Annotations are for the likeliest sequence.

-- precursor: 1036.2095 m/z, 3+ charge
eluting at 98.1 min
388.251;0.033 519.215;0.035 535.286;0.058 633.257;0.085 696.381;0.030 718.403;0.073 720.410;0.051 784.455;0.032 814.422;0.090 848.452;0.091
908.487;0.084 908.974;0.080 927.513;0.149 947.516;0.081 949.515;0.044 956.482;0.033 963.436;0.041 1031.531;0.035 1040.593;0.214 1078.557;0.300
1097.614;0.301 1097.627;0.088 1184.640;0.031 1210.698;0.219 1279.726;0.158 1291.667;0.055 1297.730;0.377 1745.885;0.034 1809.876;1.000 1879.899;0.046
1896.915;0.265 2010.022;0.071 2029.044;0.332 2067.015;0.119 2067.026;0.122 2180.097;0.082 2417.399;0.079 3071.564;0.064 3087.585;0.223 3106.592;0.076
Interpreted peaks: {"y4+": 388.25, "y5+": 535.29, "y8+": 848.45, "y9+": 947.52, "y10+": 1078.56, "y12+": 1291.67, "y17+": 1809.88, "y18+": 1896.92, "y20+": 2067.03, "y21+": 2180.10, "b9+": 814.42, "b10+": 927.51, "b11+": 1040.59, "b12+": 1097.61, "b13+": 1210.70, "b14+": 1297.73, "b21+": 2029.04, "y8-CH4SO+": 784.46, "y17-CH4SO+": 1745.89, "y18-NH3+": 1879.90, "b14-H2O+": 1279.73, "precursor+": 3106.59, "int. PGSNY": 519.22, "int. PGSNYN": 633.26}
Hits:
  LPGTATTATLIGLSPGSNYNVMVEALM[+15.9949]GALK	strong
PTMs: oxidation on M27
Explained intensity: 79%

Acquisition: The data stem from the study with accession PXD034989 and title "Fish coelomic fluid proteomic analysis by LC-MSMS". The digesting enzyme was trypsin. Which instrument? timsTOF Pro.